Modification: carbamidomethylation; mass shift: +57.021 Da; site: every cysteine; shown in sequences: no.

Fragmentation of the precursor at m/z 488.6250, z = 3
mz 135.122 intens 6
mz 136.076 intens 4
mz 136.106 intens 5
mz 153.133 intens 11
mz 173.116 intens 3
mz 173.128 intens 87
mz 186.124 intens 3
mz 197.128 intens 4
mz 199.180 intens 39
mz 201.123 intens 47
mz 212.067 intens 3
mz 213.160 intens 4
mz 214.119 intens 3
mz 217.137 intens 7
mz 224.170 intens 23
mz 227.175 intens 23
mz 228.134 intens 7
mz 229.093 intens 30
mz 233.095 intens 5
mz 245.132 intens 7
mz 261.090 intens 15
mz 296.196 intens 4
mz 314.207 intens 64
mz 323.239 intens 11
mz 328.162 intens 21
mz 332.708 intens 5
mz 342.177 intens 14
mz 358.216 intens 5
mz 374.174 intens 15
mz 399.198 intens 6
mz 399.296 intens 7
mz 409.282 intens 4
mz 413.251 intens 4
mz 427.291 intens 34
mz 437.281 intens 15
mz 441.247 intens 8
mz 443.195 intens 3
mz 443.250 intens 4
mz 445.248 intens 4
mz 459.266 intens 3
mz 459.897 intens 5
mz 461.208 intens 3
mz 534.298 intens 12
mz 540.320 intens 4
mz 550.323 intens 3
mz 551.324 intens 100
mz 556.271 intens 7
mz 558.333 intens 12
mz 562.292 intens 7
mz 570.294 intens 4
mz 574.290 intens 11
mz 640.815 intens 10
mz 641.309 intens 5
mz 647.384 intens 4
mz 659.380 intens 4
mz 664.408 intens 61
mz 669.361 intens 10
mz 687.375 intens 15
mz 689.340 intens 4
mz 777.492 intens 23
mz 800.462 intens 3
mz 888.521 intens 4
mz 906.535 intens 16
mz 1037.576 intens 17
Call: TVLIMELINNVAK[Label:13C(6)]
Confidence in the match: 99%
Lower-ranked matches: -
Chemical formula: C59[13C]6H116N16O19S; Precursor error: +0.5 ppm; Share of listed intensity explained: 90%; Order not shown by the fragments: T1-V2
Identified fragments:
mz 135.122 intens 6 y1-H2O
mz 136.076 intens 4 unknown
mz 136.106 intens 5 y1-NH3
mz 153.133 intens 11 y1
mz 173.116 intens 3 unknown
mz 173.128 intens 87 a2
mz 186.124 intens 3 internal-NV-CO
mz 197.128 intens 4 unknown
mz 199.180 intens 39 internal-LI-CO
mz 201.123 intens 47 b2
mz 212.067 intens 3 unknown
mz 213.160 intens 4 internal-VL
mz 214.119 intens 3 internal-NV
mz 217.137 intens 7 internal-IM-CO
mz 224.170 intens 23 y2
mz 227.175 intens 23 internal-LI
mz 228.134 intens 7 internal-IN
mz 229.093 intens 30 internal-NN
mz 233.095 intens 5 internal-ME-CO
mz 245.132 intens 7 internal-IM
mz 261.090 intens 15 internal-ME
mz 296.196 intens 4 b3-H2O
mz 314.207 intens 64 b3
mz 323.239 intens 11 y3
mz 328.162 intens 21 internal-NNV
mz 332.708 intens 5 y6 2+
mz 342.177 intens 14 internal-INN
mz 358.216 intens 5 internal-LIM
mz 374.174 intens 15 internal-IME
mz 399.198 intens 6 internal-NNVA
mz 399.296 intens 7 a4
mz 409.282 intens 4 b4-H2O
mz 413.251 intens 4 unknown
mz 427.291 intens 34 b4
mz 437.281 intens 15 y4
mz 441.247 intens 8 internal-INNV
mz 443.195 intens 3 unknown
mz 443.250 intens 4 unknown
mz 445.248 intens 4 unknown
mz 459.266 intens 3 unknown
mz 459.897 intens 5 unknown
mz 461.208 intens 3 unknown
mz 534.298 intens 12 y5-NH3
mz 540.320 intens 4 b5-H2O
mz 550.323 intens 3 unknown
mz 551.324 intens 100 y5
mz 556.271 intens 7 unknown
mz 558.333 intens 12 b5
mz 562.292 intens 7 unknown
mz 570.294 intens 4 unknown
mz 574.290 intens 11 unknown
mz 640.815 intens 10 unknown
mz 641.309 intens 5 unknown
mz 647.384 intens 4 y6-NH3
mz 659.380 intens 4 a6
mz 664.408 intens 61 y6
mz 669.361 intens 10 b6-H2O
mz 687.375 intens 15 b6
mz 689.340 intens 4 unknown
mz 777.492 intens 23 y7
mz 800.462 intens 3 b7
mz 888.521 intens 4 y8-H2O
mz 906.535 intens 16 y8
mz 1037.576 intens 17 y9

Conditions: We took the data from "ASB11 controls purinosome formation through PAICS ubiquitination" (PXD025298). The sample was obtained from Homo sapiens. Sample details: material: kidney cells; treatment: proteasome inhibitor MG132; dose: 1 mM; time: 16 hours; medium: SILAC DMEM with 10% dialyzed fetal bovine serum; extract: K-ε-GG ubiquitin remnant peptide enrichment; method: SILAC (heavy Arg10/Lys6 vs light), Orbitrap Elite; silac mix: ASB11 overexpression (heavy) vs empty vector (light). Digestion: trypsin. Fragmentation method: HCD.